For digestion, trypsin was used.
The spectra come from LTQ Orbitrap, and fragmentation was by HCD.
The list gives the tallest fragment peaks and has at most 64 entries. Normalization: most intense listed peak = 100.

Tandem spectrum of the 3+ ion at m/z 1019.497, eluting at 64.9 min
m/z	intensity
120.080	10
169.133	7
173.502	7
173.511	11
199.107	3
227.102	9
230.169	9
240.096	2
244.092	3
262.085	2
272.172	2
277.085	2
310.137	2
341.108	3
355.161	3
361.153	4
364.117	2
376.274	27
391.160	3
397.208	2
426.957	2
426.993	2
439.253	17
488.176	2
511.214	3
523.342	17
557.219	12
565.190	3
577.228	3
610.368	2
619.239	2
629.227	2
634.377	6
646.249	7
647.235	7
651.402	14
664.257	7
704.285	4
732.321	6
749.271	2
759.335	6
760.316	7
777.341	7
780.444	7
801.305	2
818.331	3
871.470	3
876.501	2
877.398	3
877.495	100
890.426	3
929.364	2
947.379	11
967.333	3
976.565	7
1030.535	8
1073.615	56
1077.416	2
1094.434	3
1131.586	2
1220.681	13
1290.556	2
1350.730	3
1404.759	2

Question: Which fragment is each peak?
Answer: y5 at 877.50, y7 at 1073.62, y1 at 376.27, y2 at 523.34, y5(2+) at 439.25, y3 at 651.40, y8 at 1220.68, int(PTEGGD) at 557.22, immonium F at 120.08, tag ion at 230.17, int(PE) at 227.10, y4 at 780.44, b6-NH3 at 647.24, b6 at 664.26, b7 at 777.34, y6 at 976.57, b6-H2O at 646.25, b7-NH3 at 760.32, y3-NH3 at 634.38, b7-H2O at 759.34, int(M[+15.9949]NV) at 361.15, b8 at 890.43, int(PEQ) at 355.16, b5 at 565.19, int(FNE) at 391.16, int(NE) at 244.09, int(PT) at 199.11, int(SEM[+15.9949]) at 364.12, int(M[+15.9949]N) at 262.09, int(EM[+15.9949]) at 277.09

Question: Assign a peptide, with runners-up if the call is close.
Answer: SSEM[+15.9949]NVLIPTEGGDFNEFPVPEQFK[+229.1629]
Certainty: secure
Competing matches: none close

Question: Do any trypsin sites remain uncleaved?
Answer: Count: 0.

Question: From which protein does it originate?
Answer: Adenylyl cyclase-associated protein 1 (CAP1, Q01518), residues 434 to 458.

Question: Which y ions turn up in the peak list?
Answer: y1, y2, y3, y4, y5, y6, y7 and y8.